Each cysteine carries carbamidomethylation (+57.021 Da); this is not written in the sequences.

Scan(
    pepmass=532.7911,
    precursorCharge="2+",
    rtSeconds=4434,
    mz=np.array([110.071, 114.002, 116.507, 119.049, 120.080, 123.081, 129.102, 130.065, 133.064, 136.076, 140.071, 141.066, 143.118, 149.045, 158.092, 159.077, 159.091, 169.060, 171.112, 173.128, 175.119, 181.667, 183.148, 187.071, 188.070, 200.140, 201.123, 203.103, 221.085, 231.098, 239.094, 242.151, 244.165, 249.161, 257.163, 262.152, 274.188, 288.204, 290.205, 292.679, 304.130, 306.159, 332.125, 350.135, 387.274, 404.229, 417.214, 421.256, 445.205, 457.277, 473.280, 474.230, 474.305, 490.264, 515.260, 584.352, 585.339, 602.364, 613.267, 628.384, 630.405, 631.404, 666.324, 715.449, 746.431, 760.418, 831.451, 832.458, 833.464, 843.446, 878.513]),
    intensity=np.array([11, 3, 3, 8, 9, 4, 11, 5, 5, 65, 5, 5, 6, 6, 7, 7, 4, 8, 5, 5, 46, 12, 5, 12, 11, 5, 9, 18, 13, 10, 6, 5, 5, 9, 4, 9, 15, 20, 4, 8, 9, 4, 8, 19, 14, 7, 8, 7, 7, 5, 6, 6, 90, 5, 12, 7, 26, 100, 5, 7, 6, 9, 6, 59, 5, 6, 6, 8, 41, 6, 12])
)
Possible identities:
1) EGYLQSIVR | 0.99
Calculated mass: 1063.5662 Da | Mass error: +1.3 ppm | Bond coverage: 7 of 8 | Protein match: 2-heptyl-1-hydroxyquinolin-4(1H)-one methyltransferase (htm, P9WKL5) | Protein positions: 147-155 | Taxon: Mycobacterium tuberculosis | Precursor neutral mass: 1063.568 Da
Fragment matches: 602.364 y5; 474.305 y4; 136.076 immonium Y; 715.449 y6; 175.119 y1; 585.339 y5-NH3; 350.135 b3; 274.188 y2; 387.274 y3; 878.513 y7; 187.071 b2; 201.123 int. SI; 332.125 b3-H2O; 169.060 b2-H2O; 292.679 y5-H2O++; 584.352 y5-H2O; 158.092 y1-NH3; 445.205 b4-H2O; 159.077 a2; 457.277 y4-NH3; 242.151 int. LQ; 173.128 int. SI-CO; 257.163 y2-NH3

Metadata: Sample from Mycobacterium tuberculosis H37Rv. Digestion was done with trypsin. Spectra from Orbitrap Eclipse.